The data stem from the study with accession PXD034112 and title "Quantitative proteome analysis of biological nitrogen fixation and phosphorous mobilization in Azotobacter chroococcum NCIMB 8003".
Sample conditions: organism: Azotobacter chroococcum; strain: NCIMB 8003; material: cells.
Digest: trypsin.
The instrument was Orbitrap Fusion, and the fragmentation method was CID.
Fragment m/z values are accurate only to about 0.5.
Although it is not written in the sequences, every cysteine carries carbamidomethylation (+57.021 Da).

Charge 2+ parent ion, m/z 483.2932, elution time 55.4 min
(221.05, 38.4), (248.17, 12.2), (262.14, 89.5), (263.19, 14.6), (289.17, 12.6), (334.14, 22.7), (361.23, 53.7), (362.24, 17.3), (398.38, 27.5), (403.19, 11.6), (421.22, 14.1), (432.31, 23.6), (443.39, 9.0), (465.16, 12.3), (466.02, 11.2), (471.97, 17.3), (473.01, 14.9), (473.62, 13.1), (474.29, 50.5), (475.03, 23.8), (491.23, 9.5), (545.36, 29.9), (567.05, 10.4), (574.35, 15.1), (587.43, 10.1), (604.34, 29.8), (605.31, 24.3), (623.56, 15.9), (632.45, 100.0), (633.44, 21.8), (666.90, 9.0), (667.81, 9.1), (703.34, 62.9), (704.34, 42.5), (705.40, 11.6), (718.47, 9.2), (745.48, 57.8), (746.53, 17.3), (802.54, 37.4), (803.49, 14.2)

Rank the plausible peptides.
#1 YGLSLALTK, probability 99%

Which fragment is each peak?
y6+ 632.45, y7+ 745.48, y3+ 361.23, precursor-H2O++ 474.29, b2+ 221.05, y8+ 802.54, y5+ 545.36, y4+ 432.31, b3+ 334.14, y6+ iso1 633.44, y3+ iso1 362.24, y7+ iso1 746.53, y8+ iso1 803.49, b4+ 421.22, y2+ 248.17, b4-H2O+ 403.19, b7+ 718.47

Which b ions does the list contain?
b2, b3, b4 and b7.